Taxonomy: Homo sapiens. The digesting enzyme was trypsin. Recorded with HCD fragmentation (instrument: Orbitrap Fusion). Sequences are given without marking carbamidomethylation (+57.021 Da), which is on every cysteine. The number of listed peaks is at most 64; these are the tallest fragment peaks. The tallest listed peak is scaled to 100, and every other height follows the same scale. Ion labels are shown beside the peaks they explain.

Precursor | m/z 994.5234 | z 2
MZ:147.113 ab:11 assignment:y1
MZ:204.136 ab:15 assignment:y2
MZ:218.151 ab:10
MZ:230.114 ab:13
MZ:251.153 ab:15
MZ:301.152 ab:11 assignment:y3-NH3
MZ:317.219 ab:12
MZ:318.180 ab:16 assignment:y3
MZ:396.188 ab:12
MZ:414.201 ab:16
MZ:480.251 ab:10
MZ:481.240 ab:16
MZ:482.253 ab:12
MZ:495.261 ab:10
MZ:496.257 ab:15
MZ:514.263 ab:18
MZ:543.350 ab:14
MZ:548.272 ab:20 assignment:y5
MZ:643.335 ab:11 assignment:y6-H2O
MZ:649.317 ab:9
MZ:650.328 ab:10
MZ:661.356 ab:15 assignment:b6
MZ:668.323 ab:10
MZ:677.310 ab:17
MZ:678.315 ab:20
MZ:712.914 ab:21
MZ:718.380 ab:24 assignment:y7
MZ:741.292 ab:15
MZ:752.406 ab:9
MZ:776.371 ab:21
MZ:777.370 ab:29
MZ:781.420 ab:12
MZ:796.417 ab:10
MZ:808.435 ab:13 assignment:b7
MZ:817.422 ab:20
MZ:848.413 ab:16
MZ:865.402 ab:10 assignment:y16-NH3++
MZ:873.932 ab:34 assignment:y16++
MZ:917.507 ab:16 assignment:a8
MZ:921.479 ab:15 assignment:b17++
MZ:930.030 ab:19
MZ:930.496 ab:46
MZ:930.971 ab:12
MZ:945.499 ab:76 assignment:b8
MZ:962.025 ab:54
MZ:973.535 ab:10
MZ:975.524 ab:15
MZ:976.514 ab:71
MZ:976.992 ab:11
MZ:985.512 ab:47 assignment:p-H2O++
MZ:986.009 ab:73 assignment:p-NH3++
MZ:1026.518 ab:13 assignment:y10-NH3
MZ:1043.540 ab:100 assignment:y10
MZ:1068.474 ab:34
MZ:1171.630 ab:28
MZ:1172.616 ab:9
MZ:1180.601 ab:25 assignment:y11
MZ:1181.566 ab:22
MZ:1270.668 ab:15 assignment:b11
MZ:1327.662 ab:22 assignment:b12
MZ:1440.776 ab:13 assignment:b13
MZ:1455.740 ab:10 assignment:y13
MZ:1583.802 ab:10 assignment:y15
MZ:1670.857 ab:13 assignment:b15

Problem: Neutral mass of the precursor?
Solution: Using (m/z − 1.00728) × 2, the mass is 1987.032 Da.

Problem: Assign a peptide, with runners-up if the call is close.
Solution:
1. KLYGAQFHPEVGLTENGK (firm)

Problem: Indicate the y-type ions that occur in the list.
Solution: y1, y2, y3, y5, y7, y10, y11, y13, y15 and y16.

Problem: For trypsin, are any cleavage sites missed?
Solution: missed=1; after K1.

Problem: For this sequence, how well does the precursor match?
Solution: That is an error of +8.0 ppm, since the calculated m/z is 994.5154.